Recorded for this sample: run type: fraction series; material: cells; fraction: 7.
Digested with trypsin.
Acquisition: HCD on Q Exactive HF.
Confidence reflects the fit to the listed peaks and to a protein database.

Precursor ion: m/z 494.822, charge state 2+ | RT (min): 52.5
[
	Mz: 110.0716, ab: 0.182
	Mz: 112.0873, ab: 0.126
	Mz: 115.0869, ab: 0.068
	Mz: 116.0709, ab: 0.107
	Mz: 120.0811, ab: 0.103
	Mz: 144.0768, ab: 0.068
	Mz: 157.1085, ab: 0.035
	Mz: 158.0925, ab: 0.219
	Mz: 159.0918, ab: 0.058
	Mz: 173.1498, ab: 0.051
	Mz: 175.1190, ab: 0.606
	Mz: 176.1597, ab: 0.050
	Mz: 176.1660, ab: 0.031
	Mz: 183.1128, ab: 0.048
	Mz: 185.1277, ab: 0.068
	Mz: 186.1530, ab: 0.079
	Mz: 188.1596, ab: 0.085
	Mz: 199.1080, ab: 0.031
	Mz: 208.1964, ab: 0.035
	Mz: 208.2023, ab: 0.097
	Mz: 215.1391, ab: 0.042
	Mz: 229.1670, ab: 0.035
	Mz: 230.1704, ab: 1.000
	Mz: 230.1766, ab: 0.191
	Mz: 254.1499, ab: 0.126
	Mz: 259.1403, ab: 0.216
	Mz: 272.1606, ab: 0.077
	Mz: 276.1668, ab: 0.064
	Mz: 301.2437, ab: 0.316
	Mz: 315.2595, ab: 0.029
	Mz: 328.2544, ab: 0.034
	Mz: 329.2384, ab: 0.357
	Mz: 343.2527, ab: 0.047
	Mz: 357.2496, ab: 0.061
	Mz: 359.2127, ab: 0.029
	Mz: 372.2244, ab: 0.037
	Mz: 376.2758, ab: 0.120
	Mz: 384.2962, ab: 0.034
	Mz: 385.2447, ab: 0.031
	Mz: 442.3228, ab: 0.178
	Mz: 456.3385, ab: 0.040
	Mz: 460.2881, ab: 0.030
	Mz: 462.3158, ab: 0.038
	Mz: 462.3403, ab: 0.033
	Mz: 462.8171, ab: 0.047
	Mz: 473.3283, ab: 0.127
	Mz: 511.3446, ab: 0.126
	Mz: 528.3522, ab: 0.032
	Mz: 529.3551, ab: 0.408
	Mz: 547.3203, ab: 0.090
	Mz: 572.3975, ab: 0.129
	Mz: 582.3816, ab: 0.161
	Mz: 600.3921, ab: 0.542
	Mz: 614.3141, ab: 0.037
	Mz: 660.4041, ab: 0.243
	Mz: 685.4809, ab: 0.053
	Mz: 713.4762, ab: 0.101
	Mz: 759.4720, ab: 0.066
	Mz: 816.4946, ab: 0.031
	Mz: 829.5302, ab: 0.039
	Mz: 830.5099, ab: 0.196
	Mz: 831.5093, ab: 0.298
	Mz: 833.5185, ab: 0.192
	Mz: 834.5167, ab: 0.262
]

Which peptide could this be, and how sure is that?
- (tmt)-VLSAITR - secure

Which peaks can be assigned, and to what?
intact tag (230.1704), y(1) (175.1190), b(4) (600.3921), b(3) (529.3551), b(1) (329.2384), a(1) (301.2437), y(6) (660.4041), y(1)-NH3 (158.0925), y(2)-NH3 (259.1403), b(2) (442.3228), b(4)-H2O (582.3816), a(4) (572.3975), internal-LSA-H2O (254.1499), b(3)-H2O (511.3446), imm R-NH3 (112.0873), b(5) (713.4762), y(5) (547.3203), internal-LSA (272.1606), internal-AI (185.1277), y(2) (276.1668), a(5) (685.4809), internal-IT (215.1391), y(3)-NH3 (372.2244), y(1)-H2O (157.1085), internal-LSAI (385.2447), y(4) (460.2881)

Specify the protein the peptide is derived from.
Peroxisomal ATPase PEX6 (PEX6, Q13608), residues 882 to 888.